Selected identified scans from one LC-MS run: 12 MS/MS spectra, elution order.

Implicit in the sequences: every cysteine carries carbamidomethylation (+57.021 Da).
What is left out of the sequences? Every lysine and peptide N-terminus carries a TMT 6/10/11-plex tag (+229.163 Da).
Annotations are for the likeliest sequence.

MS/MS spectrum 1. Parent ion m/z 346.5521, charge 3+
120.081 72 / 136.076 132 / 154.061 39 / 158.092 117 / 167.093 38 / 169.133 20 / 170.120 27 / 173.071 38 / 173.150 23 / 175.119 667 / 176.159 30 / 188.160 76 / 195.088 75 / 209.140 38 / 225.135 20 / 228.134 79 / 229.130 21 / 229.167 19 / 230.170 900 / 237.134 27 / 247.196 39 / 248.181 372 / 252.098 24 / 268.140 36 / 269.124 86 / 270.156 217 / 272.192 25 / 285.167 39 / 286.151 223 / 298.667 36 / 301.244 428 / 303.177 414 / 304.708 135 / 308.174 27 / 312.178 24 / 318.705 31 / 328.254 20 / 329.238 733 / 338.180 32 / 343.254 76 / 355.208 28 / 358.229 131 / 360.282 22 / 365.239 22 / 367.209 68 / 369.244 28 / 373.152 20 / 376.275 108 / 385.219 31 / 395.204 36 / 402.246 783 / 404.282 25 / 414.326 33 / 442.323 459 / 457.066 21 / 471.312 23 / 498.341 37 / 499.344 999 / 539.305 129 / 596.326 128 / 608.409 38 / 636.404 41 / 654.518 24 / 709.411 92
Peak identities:
175.119 y1+
303.177 y2+
402.246 y3+
539.305 y4+
270.156 y4++
596.326 y5+
298.667 y5++
709.411 y6+
355.208 y6++
329.238 b1+
442.323 b2+
499.344 b3+
636.404 b4+
318.705 b4++
158.092 y1-NH3+
285.167 y2-H2O+
286.151 y2-NH3+
385.219 y3-NH3+
301.244 a1+
414.326 a2+
608.409 a4+
167.093 internal GH-CO
195.088 internal GH
209.140 internal HV-CO
228.134 internal VQ
237.134 internal HV
308.174 internal LGH
230.170 whole tag
Possible identities:
1. VLGHVQR 99%

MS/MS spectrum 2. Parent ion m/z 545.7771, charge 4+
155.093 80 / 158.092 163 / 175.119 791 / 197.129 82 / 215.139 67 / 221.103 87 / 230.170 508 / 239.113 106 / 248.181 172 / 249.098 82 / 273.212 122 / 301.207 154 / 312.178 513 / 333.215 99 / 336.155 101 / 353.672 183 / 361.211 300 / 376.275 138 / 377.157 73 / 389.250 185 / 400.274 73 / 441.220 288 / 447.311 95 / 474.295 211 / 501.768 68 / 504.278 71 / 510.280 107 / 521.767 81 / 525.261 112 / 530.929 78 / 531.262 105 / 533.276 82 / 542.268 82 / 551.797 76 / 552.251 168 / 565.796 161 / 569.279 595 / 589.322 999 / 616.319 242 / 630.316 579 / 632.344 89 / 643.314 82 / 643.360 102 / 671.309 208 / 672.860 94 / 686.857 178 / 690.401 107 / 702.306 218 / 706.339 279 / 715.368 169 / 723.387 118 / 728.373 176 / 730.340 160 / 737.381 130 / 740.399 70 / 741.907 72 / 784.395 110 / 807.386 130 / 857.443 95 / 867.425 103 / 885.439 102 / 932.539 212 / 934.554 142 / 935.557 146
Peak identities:
175.119 y1+
312.178 y2+
441.220 y3+
569.279 y4+
706.339 y5+
353.672 y5++
807.386 y6+
525.261 y8++
530.929 y12+++
361.211 b1+
474.295 b2+
589.322 b3+
501.768 b6++
565.796 b7++
630.316 b8++
686.857 b9++
737.381 b10++
158.092 y1-NH3+
552.251 y4-NH3+
857.443 b5-NH3+
728.373 b10-H2O++
333.215 a1+
197.129 internal LT-H2O
215.139 internal LT
221.103 internal TH-H2O
239.113 internal TH
542.268 internal ERQQ
230.170 whole tag
531.262 y12+++ isotope
Possible identities:
1. MIDERQQELTHQEHR selected as M+1 99%

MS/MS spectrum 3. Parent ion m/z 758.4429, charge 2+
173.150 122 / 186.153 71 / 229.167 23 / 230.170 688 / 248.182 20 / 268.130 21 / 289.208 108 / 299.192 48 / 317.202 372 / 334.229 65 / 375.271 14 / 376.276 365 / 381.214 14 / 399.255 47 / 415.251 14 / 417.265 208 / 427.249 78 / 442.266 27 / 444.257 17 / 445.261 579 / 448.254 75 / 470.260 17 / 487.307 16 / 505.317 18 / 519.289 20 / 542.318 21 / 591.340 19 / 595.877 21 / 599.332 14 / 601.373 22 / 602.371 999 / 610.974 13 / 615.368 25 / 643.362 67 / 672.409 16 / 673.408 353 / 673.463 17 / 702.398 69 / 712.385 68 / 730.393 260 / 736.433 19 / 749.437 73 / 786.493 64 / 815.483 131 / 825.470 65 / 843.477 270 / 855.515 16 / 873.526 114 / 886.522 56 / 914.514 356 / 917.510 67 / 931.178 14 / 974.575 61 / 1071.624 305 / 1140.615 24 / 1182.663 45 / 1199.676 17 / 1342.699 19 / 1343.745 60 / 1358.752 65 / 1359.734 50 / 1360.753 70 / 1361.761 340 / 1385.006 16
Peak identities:
376.276 y1+
505.317 y2+
602.371 y3+
673.408 y4+
786.493 y5+
873.526 y6+
974.575 y7+
1071.624 y8+
1199.676 y9+
317.202 b1+
445.261 b2+
542.318 b3+
643.362 b4+
730.393 b5+
843.477 b6+
914.514 b7+
1140.615 b9+
487.307 y2-H2O+
855.515 y6-H2O+
1182.663 y9-NH3+
591.340 y9-H2O++
427.249 b2-H2O+
712.385 b5-H2O+
825.470 b6-H2O+
289.208 a1+
417.265 a2+
615.368 a4+
702.398 a5+
815.483 a6+
886.522 a7+
749.437 p-H2O++
470.260 internal PTSLA
230.170 whole tag
Possible identities:
1. SQPTSLAPEK 99%

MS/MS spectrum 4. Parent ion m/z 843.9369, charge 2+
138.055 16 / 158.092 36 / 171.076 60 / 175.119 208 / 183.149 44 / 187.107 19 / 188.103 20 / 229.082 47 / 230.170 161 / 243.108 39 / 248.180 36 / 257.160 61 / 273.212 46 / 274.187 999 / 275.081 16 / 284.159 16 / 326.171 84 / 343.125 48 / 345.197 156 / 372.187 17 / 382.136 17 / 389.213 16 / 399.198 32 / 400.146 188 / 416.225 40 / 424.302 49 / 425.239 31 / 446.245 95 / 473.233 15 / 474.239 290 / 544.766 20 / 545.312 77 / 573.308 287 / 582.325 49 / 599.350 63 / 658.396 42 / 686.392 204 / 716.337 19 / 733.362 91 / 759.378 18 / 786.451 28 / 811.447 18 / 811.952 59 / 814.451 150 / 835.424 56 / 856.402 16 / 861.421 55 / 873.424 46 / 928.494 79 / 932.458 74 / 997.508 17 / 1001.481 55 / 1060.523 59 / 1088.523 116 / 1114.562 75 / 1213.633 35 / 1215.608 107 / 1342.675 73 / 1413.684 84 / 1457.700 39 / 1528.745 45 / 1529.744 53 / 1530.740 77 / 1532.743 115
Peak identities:
175.119 y1+
274.187 y2+
389.213 y3+
599.350 y5+
759.378 y6+
873.424 y7+
1001.481 y8+
1114.562 y9+
1213.633 y10+
1342.675 y11+
345.197 b1+
474.239 b2+
573.308 b3+
686.392 b4+
814.451 b5+
928.494 b6+
1088.523 b7+
1413.684 b10+
158.092 y1-NH3+
257.160 y2-NH3+
372.187 y3-NH3+
582.325 y5-NH3+
856.402 y7-NH3+
446.245 a2+
545.312 a3+
658.396 a4+
786.451 a5+
1060.523 a7+
835.424 p-NH3++
243.108 internal QN
275.081 internal NC
326.171 internal PID
425.239 internal PIDV
230.170 whole tag
Possible identities:
1. DEVIQNCPIDVR 99%

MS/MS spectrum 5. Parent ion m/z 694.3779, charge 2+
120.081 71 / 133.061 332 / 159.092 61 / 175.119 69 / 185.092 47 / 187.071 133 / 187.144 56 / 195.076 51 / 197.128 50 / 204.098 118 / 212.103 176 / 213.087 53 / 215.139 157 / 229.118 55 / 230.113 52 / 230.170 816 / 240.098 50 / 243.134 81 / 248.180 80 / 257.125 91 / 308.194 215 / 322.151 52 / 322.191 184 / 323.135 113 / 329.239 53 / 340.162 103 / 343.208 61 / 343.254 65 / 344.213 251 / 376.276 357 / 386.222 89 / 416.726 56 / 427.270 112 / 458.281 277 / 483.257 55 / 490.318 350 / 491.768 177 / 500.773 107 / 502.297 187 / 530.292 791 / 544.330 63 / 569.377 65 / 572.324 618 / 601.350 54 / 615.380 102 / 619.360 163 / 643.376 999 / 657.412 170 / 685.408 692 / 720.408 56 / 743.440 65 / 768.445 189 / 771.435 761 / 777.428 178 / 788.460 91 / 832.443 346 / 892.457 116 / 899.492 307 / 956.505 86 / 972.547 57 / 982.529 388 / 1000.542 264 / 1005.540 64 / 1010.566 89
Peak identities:
133.061 y1+
204.098 y2+
344.213 b1+
530.292 b2+
643.376 b3+
771.435 b4+
899.492 b5+
1000.542 b6+
187.071 y2-NH3+
257.125 y3-H2O+
982.529 b6-H2O+
502.297 a2+
615.380 a3+
743.440 a4+
972.547 a6+
159.092 imm. W
230.170 whole tag
Possible identities:
1. NWIQQTIAAN 99%

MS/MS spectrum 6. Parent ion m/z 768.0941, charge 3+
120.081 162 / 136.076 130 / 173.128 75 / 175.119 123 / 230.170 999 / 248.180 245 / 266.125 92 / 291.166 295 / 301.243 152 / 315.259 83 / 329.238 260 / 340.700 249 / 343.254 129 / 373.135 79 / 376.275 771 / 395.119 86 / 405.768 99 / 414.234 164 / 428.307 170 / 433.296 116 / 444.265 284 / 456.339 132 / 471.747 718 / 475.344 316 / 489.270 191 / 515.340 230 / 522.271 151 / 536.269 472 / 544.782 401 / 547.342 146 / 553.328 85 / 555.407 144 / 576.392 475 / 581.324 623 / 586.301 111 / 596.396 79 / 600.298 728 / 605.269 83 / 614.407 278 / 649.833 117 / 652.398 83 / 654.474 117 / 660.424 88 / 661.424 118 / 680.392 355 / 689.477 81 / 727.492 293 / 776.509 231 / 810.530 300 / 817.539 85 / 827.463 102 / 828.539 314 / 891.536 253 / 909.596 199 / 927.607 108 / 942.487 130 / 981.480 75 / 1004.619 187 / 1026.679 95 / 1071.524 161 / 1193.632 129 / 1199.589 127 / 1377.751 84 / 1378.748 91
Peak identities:
376.275 y1+
475.344 y2+
576.392 y3+
689.477 y4+
776.509 y5+
891.536 y6+
1004.619 y7+
329.238 b1+
444.265 b2+
581.324 b3+
291.166 b3++
680.392 b4+
340.700 b4++
827.463 b5+
414.234 b5++
942.487 b6+
471.747 b6++
1071.524 b7+
536.269 b7++
1199.589 b8+
600.298 b8++
649.833 b9++
301.243 a1+
553.328 a3+
652.398 a4+
373.135 internal DEQ
120.081 imm. F
230.170 whole tag
Possible identities:
1. VDHVFDEQVIDSLTVK 99%

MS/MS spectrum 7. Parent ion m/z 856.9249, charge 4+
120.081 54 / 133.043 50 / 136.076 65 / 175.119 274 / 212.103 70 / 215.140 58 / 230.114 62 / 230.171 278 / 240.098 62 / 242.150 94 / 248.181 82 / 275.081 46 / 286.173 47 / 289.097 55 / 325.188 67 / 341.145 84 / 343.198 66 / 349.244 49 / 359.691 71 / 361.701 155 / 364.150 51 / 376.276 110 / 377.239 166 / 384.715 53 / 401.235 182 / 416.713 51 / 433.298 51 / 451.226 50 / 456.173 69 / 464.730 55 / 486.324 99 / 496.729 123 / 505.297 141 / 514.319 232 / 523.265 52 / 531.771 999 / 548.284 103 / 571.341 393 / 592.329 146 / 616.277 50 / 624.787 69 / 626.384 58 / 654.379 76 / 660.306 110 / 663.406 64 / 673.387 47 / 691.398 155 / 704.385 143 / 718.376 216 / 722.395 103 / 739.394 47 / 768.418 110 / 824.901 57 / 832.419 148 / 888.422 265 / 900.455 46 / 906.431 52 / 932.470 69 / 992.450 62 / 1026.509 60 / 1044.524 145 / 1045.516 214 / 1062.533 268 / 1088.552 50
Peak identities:
175.119 y1+
722.395 y5+
361.701 y5++
1062.533 y9+
531.771 y9++
824.901 y14++
401.235 b2+
514.319 b3+
571.341 b4+
718.376 b5+
832.419 b6+
992.450 b7+
704.385 y5-H2O+
1044.524 y9-H2O+
1045.516 y9-NH3+
654.379 b5-CH4SO+
768.418 b6-CH4SO+
486.324 a3+
212.103 internal QT-H2O
215.140 internal TL
230.114 internal QT
242.150 internal LQ
275.081 internal NC
289.097 internal CQ
325.188 internal LQT-H2O
341.145 internal DPGA
343.198 internal LQT
548.284 internal DYRI
660.306 internal PGADYR
133.043 imm. C(cam)
136.076 imm. Y
230.171 whole tag
Possible identities:
1. GNLGM(ox)NCQQALQTLIQETDPGADYRIDR selected as M+2 85%
2. something unlisted 15%

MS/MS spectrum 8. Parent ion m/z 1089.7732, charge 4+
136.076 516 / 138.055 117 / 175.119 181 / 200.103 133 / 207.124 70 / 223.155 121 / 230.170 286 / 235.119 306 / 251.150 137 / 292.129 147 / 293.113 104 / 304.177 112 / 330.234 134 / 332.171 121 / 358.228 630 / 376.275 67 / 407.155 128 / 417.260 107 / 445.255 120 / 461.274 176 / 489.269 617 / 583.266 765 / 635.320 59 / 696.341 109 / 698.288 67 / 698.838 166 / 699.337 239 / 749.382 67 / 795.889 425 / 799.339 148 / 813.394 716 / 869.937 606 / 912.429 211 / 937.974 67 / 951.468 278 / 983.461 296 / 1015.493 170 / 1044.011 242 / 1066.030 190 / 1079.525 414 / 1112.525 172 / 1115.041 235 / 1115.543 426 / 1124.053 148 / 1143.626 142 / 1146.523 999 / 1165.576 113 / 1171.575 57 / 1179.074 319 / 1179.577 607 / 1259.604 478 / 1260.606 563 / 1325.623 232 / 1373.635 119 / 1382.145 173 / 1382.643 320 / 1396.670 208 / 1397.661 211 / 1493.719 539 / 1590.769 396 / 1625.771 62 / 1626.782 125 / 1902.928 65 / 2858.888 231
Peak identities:
175.119 y1+
583.266 y4+
698.288 y5+
799.339 y6+
912.429 y7+
983.461 y8+
1146.523 y9+
1259.604 y10+
1396.670 y11+
698.838 y11++
1493.719 y12+
1590.769 y13+
795.889 y13++
358.228 b1+
489.269 b2+
749.382 b4+
1112.525 b7+
1397.661 b9+
699.337 b9++
1625.771 b11+
813.394 b11++
869.937 b12++
951.468 b13++
1015.493 b14++
1044.011 b15++
1079.525 b16++
1115.041 b17++
1179.074 b18++
1260.606 b19++
1382.145 b21++
1373.635 b21-NH3++
330.234 a1+
461.274 a2+
200.103 internal AQ
207.124 internal PH-CO
223.155 internal HI-CO
235.119 internal PH
251.150 internal HI
292.129 internal YQ
293.113 internal YE
332.171 internal PPH
407.155 internal YEN
445.255 internal PPHI
136.076 imm. Y
230.170 whole tag
1115.543 b17++ isotope
1179.577 b18++ isotope
1382.643 b21++ isotope
1626.782 b11+ isotope
Possible identities:
1. QMPYFTDREIDLYQGAAQYENPPHIYALTDNMYR selected as M+3 90%
2. QMPYFTDREIDLYQGAAQYEN(deam)PPHIYALTDNMYR selected as M+2 5%

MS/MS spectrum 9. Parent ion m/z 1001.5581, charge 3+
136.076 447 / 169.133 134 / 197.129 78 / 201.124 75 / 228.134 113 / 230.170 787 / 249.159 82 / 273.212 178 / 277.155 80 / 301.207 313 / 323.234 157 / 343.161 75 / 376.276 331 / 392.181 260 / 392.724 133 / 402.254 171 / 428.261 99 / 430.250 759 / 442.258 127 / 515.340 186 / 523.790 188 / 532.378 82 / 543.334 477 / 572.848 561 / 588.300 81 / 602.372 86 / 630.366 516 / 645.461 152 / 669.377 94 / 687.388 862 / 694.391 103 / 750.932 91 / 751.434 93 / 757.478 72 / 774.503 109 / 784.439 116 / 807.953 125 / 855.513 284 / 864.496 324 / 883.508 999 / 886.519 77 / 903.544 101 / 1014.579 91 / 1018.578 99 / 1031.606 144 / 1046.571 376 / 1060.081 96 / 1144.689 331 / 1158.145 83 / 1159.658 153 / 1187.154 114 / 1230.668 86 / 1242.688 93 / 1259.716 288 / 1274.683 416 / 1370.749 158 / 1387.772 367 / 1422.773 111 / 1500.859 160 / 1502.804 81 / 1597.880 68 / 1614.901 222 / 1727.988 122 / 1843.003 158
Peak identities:
376.276 y1+
532.378 y2+
645.461 y3+
323.234 y3++
774.503 y4+
903.544 y5+
1031.606 y6+
1144.689 y7+
572.848 y7++
1259.716 y8+
694.391 y9++
1500.859 y10+
750.932 y10++
807.953 y11++
1727.988 y12+
864.496 y12++
1843.003 y13+
1060.081 y15++
1158.145 y17++
301.207 b1+
430.250 b2+
543.334 b3+
630.366 b4+
687.388 b5+
784.439 b6+
883.508 b7+
1046.571 b8+
1159.658 b9+
1274.683 b10+
1387.772 b11+
1614.901 b13+
757.478 y4-NH3+
886.519 y5-NH3+
1014.579 y6-NH3+
1242.688 y8-NH3+
1370.749 y9-NH3+
669.377 b5-H2O+
1597.880 b13-NH3+
273.212 a1+
402.254 a2+
515.340 a3+
602.372 a4+
855.513 a7+
1018.578 a8+
169.133 internal PV-CO
197.129 internal PV
201.124 internal LS
228.134 internal LN
249.159 internal YL-CO
277.155 internal YL
343.161 internal DLN
392.181 internal YLD
588.300 internal PVYLD
136.076 imm. Y
230.170 whole tag
751.434 y10++ isotope
Possible identities:
1. AELSGPVYLDLNLQDIQEEIRK selected as M+1 99%

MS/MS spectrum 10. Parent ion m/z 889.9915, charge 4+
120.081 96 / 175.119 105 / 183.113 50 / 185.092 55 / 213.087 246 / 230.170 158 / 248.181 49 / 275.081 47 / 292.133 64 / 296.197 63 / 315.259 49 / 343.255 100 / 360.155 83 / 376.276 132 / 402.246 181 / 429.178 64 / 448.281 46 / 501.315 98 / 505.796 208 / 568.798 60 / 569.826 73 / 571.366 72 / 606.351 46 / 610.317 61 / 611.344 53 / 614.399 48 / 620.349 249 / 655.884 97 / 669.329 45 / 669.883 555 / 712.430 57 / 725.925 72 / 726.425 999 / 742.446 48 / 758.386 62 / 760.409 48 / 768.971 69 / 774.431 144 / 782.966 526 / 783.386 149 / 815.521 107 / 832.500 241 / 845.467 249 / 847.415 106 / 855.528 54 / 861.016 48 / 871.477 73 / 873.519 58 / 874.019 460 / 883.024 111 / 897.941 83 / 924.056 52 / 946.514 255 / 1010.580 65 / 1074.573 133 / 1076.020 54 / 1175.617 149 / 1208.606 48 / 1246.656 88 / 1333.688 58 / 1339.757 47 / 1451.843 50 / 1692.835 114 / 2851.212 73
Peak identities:
175.119 y1+
402.246 y3+
501.315 y4+
614.399 y5+
774.431 y6+
845.467 y7+
946.514 y8+
1074.573 y9+
1175.617 y10+
1246.656 y11+
1333.688 y12+
1692.835 y15+
343.255 b1+
448.281 b6++
1010.580 b7+
505.796 b7++
569.826 b8++
620.349 b9++
669.883 b10++
1451.843 b11+
726.425 b11++
782.966 b12++
832.500 b13++
883.024 b14++
611.344 b9-H2O++
874.019 b14-H2O++
315.259 a1+
185.092 internal PD-CO
213.087 internal PD
360.155 internal PDF
120.081 imm. F
230.170 whole tag
Possible identities:
1. IIRGPEDQTVLLVTVPDFSATQTACLVNLR selected as M+1 99%

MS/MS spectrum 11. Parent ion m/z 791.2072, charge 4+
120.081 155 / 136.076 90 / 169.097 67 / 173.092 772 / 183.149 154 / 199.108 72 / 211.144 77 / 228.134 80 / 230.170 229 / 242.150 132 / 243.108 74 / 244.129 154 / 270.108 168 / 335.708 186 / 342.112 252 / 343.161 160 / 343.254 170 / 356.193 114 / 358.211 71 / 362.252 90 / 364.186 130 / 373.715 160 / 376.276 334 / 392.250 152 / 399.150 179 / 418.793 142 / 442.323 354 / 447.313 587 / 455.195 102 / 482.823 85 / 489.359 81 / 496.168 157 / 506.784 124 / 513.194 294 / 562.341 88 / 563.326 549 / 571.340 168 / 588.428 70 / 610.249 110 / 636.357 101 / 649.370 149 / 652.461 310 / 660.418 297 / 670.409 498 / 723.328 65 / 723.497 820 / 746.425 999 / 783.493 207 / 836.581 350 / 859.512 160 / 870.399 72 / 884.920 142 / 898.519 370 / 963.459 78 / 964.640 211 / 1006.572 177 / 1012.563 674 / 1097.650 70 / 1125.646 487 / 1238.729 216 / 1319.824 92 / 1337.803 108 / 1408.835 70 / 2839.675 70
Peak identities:
376.276 y1+
447.313 y2+
562.341 y3+
649.370 y4+
746.425 y5+
373.715 y5++
859.512 y6+
1006.572 y7+
343.254 b1+
442.323 b2+
652.461 b4+
723.497 b5+
836.581 b6+
964.640 b7+
1319.824 b10+
270.108 internal PGD
356.193 internal QLN
358.211 internal PIF
399.150 internal PGDE
513.194 internal PGDEN
610.249 internal PGDENP
120.081 imm. F
230.170 whole tag
Possible identities:
1. IVPIAIQLNQIPGDENPIFLPSDAK selected as M+1 98%

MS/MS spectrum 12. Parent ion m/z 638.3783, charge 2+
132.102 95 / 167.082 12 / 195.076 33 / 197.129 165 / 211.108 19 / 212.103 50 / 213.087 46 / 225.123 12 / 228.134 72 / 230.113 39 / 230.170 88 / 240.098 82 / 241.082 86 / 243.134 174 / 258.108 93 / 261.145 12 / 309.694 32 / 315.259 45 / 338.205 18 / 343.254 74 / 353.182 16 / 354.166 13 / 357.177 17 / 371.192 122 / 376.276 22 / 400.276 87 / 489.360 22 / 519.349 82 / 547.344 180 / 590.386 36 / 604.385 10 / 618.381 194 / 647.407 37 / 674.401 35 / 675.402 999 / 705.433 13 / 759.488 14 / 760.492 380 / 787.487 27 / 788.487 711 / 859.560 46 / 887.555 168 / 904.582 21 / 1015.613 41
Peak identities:
132.102 y1+
261.145 y2+
343.254 b1+
400.276 b2+
547.344 b3+
618.381 b4+
675.402 b5+
788.487 b6+
887.555 b7+
1015.613 b8+
243.134 y2-H2O+
371.192 y3-H2O+
315.259 a1+
519.349 a3+
590.386 a4+
647.407 a5+
760.492 a6+
859.560 a7+
228.134 internal VQ
230.113 internal QE-CO
240.098 internal QE-H2O
258.108 internal QE
357.177 internal VQE
230.170 whole tag
Possible identities:
1. LGFAGLVQEI 99%

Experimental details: The sample material stems from Homo sapiens. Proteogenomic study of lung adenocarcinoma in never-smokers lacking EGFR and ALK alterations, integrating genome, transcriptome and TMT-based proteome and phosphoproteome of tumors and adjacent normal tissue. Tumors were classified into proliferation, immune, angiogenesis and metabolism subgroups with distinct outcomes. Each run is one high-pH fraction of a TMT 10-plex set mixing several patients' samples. Sample conditions: material: lung tissue; clinical group: never-smoker lung adenocarcinoma without EGFR or ALK alteration; extract: tryptic peptides, high-pH reversed-phase fraction, global proteome; fraction: 10. For digestion, trypsin was used. Instrument used: Q Exactive. Fragmentation used: HCD.